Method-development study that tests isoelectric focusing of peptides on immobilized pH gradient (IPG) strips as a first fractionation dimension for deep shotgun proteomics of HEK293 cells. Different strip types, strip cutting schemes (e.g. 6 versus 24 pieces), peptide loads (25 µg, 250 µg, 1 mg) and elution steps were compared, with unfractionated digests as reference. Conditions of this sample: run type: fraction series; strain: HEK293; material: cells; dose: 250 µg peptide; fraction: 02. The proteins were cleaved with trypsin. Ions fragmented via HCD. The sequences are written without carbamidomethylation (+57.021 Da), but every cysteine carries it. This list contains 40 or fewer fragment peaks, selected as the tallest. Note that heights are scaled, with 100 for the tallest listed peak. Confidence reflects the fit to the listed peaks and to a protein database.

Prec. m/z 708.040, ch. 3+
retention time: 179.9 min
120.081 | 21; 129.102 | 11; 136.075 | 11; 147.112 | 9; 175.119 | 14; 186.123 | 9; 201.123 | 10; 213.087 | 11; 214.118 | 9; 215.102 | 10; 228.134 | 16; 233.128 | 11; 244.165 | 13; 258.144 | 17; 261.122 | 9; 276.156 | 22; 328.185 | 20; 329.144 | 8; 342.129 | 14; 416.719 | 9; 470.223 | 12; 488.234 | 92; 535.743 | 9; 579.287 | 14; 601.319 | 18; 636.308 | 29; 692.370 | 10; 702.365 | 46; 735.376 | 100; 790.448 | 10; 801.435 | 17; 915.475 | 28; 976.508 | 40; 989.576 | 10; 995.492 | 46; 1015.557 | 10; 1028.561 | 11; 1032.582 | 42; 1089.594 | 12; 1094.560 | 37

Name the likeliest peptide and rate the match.
(carb)-GIDIHGVPYVINVTLPDEK
Match probability: 99%

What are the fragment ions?
147.112 y(1) +K, 276.156 y(2) +E, 488.234 y(4) +PD, 601.319 y(5) +L, 702.365 y(6) +T, 801.435 y(7) +V, 915.475 y(8) +N, 1028.561 y(9) +I, 214.118 b(2) +(carb)-GI, 329.144 b(3) +D, 579.287 b(5) +IH, 636.308 b(6) +G, 735.376 b(7) +V, 416.719 b(8)(2+) +P, 995.492 b(9) +Y, 1094.560 b(10) +V, 129.102 y(1)-18, 258.144 y(2)-18, 470.223 y(4)-18, 186.123 a(2), 201.123 internal VT, 213.087 internal PD, 228.134 internal IN, 233.128 internal PY-28, 261.122 internal PY, 342.129 internal PDE, 136.075 imm Y
Apparently also in the isolation window: VDLLGEFQSALPK [z=2] - 215.102 b(2), 244.165 y(2), 328.185 b(3), 790.448 y(7), 976.508 y(9), 1089.594 y(10)